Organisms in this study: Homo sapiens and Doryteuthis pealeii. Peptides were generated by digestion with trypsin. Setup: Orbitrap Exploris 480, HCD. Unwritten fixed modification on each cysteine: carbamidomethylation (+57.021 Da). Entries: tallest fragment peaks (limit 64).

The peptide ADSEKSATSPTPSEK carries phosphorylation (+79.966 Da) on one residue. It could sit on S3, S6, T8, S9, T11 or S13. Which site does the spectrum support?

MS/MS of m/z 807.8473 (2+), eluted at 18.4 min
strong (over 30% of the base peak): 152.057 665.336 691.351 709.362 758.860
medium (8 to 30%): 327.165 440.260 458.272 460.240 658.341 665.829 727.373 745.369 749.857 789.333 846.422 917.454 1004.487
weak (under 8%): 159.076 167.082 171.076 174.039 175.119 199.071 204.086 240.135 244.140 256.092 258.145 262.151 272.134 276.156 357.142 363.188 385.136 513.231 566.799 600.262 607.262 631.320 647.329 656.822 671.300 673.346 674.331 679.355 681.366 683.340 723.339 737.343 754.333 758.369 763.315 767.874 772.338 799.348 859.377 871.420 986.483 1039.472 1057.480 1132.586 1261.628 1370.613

The ion evidence from y10 at 1004.487, y11 at 1132.586 and y12 at 1261.628 matches a modified S3 and not a modification on S6. On the basis of y8 at 846.422, y9 at 917.454 and y10 at 1004.487, the site that fits is S3, not T8. The signal assigned to y8 at 846.422, y9 at 917.454 and y10 at 1004.487 is compatible with S3 and not with S9. It sits on S3: ADS[Phospho]EKSATSPTPSEK.

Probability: 0.99
Fragment ions:
159.076 → a2
256.092 → b3-98
258.145 → y2-18
276.156 → y2
363.188 → y3
385.136 → b7^2+
460.240 → y4
513.231 → b5-98
566.799 → y11^2+
600.262 → b6-98
631.320 → y12^2+
658.341 → y6
665.829 → y13-98^2+
671.300 → b7-98
723.339 → y14-98^2+
727.373 → y7-18
745.369 → y7
758.860 → parent-98^2+
763.315 → y14-18^2+
772.338 → y14^2+
799.348 → parent-17^2+
846.422 → y8
859.377 → b9-98
917.454 → y9
986.483 → y10-18
1004.487 → y10
1057.480 → b11-98
1132.586 → y11
1261.628 → y12
1370.613 → b14-98